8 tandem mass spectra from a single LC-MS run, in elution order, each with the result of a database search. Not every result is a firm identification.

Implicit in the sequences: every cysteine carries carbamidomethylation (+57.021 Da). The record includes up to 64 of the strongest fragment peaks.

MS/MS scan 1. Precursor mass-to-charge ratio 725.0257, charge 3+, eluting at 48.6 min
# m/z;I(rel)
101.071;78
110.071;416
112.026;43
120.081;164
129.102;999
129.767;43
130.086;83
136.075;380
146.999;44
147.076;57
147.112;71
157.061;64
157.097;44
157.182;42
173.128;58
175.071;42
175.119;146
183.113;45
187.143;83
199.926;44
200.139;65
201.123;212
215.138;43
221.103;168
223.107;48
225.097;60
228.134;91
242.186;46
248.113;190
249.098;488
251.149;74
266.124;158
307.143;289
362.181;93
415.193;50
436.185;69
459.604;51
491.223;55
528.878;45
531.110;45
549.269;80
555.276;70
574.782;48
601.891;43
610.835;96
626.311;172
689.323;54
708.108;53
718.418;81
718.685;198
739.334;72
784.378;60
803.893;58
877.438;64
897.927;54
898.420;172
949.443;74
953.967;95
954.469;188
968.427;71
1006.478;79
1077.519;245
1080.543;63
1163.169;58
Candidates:
1. QHLEETTQKAESQLLECK as its M+1 isotope [90%]
PTMs: only the fixed ones
Explained intensity: 55%
Species: Homo sapiens
Fragment matches:
mz,ion
147.112,y1+
307.143,y2+
436.185,y3+
549.269,y4+
877.438,y7+
1006.478,y8+
1077.519,y9+
953.967,y16++
266.124,b2+
129.102,y1-H2O+
130.086,y1-NH3+
248.113,b2-H2O+
249.098,b2-NH3+
362.181,b3-NH3+
491.223,b4-NH3+
949.443,b8-H2O+
574.782,b10-H2O++
803.893,b14-NH3++
101.071,a1+
718.685,parent-H2O+++
110.071,H immonium
954.469,y16++ iso1
Another precursor seems to contribute: SGFKGFDTSSSSSNSAASSSFK (3+), giving y5+ 555.276, y6+ 626.311, b7+ 739.334, y8+ 784.378, y9+ 898.420

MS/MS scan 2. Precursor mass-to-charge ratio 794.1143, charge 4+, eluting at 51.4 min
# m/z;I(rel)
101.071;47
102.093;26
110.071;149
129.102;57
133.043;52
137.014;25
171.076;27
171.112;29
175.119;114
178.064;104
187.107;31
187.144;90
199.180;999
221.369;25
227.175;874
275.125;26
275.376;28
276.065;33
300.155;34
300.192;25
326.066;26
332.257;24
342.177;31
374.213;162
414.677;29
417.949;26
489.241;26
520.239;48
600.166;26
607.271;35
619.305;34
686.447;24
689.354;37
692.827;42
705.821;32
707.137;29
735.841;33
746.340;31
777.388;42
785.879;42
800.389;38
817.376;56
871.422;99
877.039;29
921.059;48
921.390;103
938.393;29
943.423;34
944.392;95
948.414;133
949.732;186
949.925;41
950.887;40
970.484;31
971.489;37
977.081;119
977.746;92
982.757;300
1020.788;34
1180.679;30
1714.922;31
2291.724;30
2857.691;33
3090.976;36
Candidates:
1. LLVSMCQGNRDENQSINHQMAQEDAQR as its M+1 isotope [90%]
PTMs: only the fixed ones
Explained intensity: 64%
Species: Homo sapiens
Fragment matches:
mz,ion
175.119,y1+
374.213,y3+
489.241,y4+
746.340,y6+
817.376,y7+
948.414,y8+
607.271,y10++
949.925,y16++
877.039,y22+++
949.732,y24+++
982.757,y25+++
227.175,b2+
871.422,b8-H2O+
199.180,a2+
187.107,internal VS
300.192,internal LVS
101.071,Q immonium
110.071,H immonium
133.043,C(cam) immonium

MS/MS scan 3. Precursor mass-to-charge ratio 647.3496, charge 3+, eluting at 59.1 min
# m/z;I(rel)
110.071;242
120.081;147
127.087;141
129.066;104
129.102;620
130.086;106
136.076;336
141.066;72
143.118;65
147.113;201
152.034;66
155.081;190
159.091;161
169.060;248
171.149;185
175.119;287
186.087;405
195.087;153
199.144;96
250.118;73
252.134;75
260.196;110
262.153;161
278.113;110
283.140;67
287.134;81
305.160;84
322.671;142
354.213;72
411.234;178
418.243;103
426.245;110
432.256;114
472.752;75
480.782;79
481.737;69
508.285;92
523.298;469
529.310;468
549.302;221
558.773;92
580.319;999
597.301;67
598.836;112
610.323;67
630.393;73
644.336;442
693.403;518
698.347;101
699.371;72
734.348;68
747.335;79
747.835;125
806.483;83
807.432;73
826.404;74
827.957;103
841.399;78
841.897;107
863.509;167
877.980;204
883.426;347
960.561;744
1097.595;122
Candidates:
1. GQTGEKGPAGPPGLLGPPGPR [99%]
PTMs: none
Explained intensity: 56%
Species: Homo sapiens
Fragment matches:
mz,ion
175.119,y1+
426.245,y4+
523.298,y5+
262.153,y5++
580.319,y6+
693.403,y7+
806.483,y8+
863.509,y9+
432.256,y9++
960.561,y10+
480.782,y10++
529.310,y11++
877.980,y19++
186.087,b2+
287.134,b3+
826.404,b9+
883.426,b10+
549.302,y12-NH3++
169.060,b2-NH3+
481.737,b11-H2O++
558.773,b13-H2O++
127.087,internal GP-CO
129.066,internal AG
155.081,internal GP
252.134,internal GPP
283.140,internal GPAG
354.213,internal KGPA

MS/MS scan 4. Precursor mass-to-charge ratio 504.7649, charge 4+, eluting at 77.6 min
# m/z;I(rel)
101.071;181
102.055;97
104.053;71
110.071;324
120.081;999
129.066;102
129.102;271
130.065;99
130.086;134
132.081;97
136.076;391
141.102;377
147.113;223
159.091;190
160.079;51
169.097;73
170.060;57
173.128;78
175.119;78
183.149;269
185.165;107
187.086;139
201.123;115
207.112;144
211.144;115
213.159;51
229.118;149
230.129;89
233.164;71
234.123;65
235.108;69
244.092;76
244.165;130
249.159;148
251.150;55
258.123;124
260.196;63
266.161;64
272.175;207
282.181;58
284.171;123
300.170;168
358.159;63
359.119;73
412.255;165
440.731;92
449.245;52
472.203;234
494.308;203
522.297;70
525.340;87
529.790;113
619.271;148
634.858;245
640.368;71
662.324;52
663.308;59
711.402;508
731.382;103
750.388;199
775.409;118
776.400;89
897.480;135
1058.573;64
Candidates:
1. LDENFQPIAQDHLPLHK as its M+1 isotope [90%]
PTMs: none
Explained intensity: 42%
Species: Homo sapiens
Fragment matches:
mz,ion
147.113,y1+
284.171,y2+
494.308,y4+
1058.573,y9+
529.790,y9++
634.858,y11++
229.118,b2+
358.159,b3+
472.203,b4+
619.271,b5+
129.102,y1-H2O+
130.086,y1-NH3+
266.161,y2-H2O+
201.123,a2+
282.181,internal PIA
359.119,internal DEN
662.324,internal PIAQDH
101.071,Q immonium
102.055,E immonium
110.071,H immonium
120.081,F immonium

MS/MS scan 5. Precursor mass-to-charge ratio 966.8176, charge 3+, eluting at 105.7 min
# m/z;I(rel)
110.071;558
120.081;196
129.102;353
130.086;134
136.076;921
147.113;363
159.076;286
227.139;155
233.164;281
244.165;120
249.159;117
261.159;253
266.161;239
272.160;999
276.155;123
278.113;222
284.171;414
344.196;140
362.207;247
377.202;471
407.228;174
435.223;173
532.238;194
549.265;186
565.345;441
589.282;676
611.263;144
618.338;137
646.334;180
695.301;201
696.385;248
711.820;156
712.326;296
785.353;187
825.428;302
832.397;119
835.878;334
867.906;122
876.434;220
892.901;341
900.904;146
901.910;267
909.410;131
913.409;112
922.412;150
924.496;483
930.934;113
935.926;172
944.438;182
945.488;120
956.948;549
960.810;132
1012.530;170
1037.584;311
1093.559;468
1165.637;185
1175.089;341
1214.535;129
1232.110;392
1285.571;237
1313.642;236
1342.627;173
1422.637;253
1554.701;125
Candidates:
1. TGLYNYYDDEKEKLQIVEMPLAHK as its M+1 isotope [90%]
PTMs: none
Explained intensity: 56%
Species: Homo sapiens
Fragment matches:
mz,ion
147.113,y1+
284.171,y2+
565.345,y5+
696.385,y6+
825.428,y7+
924.496,y8+
1037.584,y9+
1165.637,y10+
1093.559,y18++
1175.089,y19++
1232.110,y20++
1313.642,y21++
159.076,b2+
272.160,b3+
435.223,b4+
549.265,b5+
712.326,b6+
930.934,b15++
129.102,y1-H2O+
130.086,y1-NH3+
266.161,y2-H2O+
532.238,b5-NH3+
695.301,b6-NH3+
244.165,a3+
407.228,a4+
960.810,parent-NH3+++
278.113,internal YN
110.071,H immonium
136.076,Y immonium

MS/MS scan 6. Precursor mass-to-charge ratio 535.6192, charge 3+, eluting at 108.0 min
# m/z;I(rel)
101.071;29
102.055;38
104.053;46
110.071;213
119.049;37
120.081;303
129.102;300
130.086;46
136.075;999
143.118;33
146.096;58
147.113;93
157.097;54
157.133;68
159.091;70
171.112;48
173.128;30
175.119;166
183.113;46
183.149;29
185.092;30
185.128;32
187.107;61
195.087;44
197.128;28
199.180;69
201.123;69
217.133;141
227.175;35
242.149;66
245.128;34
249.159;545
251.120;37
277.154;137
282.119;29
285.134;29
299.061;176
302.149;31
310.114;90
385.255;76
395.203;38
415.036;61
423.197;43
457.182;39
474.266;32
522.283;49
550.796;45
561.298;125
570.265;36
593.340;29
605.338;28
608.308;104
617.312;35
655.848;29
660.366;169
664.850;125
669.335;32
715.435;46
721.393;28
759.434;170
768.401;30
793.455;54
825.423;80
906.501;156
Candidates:
1. YLLN(+0.98)GHFVVSAVER [99%]
PTMs: deamidation on N4
Explained intensity: 65%
Species: Homo sapiens
Fragment matches:
mz,ion
175.119,y1+
474.266,y4+
561.298,y5+
660.366,y6+
759.434,y7+
906.501,y8+
522.283,y9++
550.796,y10++
608.308,y11++
664.850,y12++
721.393,y13++
277.154,b2+
655.848,y12-H2O++
249.159,a2+
143.118,internal AV-CO
171.112,internal AV
187.107,internal VS
195.087,internal GH
199.180,internal LL-CO
227.175,internal LL
285.134,internal HF
310.114,internal N(+0.98)GH
423.197,internal LN(+0.98)GH
457.182,internal N(+0.98)GHF
102.055,E immonium
110.071,H immonium
120.081,F immonium
136.075,Y immonium

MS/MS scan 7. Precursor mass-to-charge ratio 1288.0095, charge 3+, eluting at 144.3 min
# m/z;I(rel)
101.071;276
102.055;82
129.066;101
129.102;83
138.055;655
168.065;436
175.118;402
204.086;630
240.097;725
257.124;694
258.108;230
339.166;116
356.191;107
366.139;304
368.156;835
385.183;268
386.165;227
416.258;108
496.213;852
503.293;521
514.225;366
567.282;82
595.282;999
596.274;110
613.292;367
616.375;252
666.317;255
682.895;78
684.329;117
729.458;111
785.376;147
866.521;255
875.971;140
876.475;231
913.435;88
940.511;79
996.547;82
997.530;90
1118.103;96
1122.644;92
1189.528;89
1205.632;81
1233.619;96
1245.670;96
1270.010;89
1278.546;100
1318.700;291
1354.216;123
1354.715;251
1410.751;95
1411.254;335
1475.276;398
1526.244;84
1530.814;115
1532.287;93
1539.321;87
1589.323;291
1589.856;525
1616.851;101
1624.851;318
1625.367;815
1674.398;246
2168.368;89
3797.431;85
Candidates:
1. EQQQVATQQLAFQQQLLQMQQLQQQHLLSLQR as its M+1 isotope [30%]
2. EQQQVATQQLAFQ(+0.98)QQLLQMQQLQQQHLLSLQR [15%]
3. EQQQVATQQLAFQQQ(+0.98)LLQMQQLQQQHLLSLQR [15%]
4. EQQQVATQQLAFQQ(+0.98)QLLQMQQLQQQHLLSLQR [10%]
Fragment matches, assuming the first:
mz,ion
175.118,y1+
416.258,y3+
503.293,y4+
616.375,y5+
729.458,y6+
866.521,y7+
1122.644,y9+
875.971,y14++
996.547,y16++
1318.700,y21++
1354.216,y22++
1410.751,y23++
1589.323,y26++
1624.851,y27++
1674.398,y28++
258.108,b2+
386.165,b3+
514.225,b4+
613.292,b5+
684.329,b6+
785.376,b7+
913.435,b8+
240.097,b2-H2O+
368.156,b3-H2O+
496.213,b4-H2O+
595.282,b5-H2O+
596.274,b5-NH3+
666.317,b6-H2O+
102.055,a1+
257.124,internal QQ
356.191,internal QQV
385.183,internal QQQ
101.071,Q immonium
876.475,y14++ iso1
1354.715,y22++ iso1
1411.254,y23++ iso1

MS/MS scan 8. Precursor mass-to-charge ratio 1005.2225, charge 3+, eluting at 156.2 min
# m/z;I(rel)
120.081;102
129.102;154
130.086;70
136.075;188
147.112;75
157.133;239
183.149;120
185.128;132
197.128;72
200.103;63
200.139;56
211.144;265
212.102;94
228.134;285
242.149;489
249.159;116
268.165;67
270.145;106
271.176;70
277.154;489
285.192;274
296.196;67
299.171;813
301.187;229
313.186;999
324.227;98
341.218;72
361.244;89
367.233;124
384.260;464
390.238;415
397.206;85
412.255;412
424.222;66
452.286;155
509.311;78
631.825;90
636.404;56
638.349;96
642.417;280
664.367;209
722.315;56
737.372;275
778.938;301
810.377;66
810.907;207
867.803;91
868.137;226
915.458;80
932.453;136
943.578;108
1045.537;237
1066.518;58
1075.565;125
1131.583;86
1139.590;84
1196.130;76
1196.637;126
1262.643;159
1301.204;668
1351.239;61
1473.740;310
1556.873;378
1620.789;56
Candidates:
1. AIGAVPLIQGEYMIPCEKVSTLPAITLK as its M+1 isotope [90%]
PTMs: only the fixed ones
Explained intensity: 60%
Species: Homo sapiens
Fragment matches:
mz,ion
147.112,y1+
361.244,y3+
642.417,y6+
943.578,y9+
1556.873,y14+
778.938,y14++
1075.565,y19++
1139.590,y20++
1196.130,y21++
1301.204,y23++
185.128,b2+
242.149,b3+
313.186,b4+
412.255,b5+
509.311,b6+
129.102,y1-H2O+
130.086,y1-NH3+
157.133,a2+
285.192,a4+
384.260,a5+
228.134,internal GAV
268.165,internal AVP
299.171,internal IQG
324.227,internal PLI
341.218,internal IGAV
452.286,internal PLIQ
638.349,internal PLIQGE
136.075,Y immonium
1196.637,y21++ iso1

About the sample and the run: In terms of species, the sample is from Homo sapiens. Conditions of this sample: method: strong cation exchange fractionation; extract: strong cation exchange peptide fraction; fraction: SCX fraction X. Enzyme used for proteolysis: trypsin. The fragments were produced by HCD.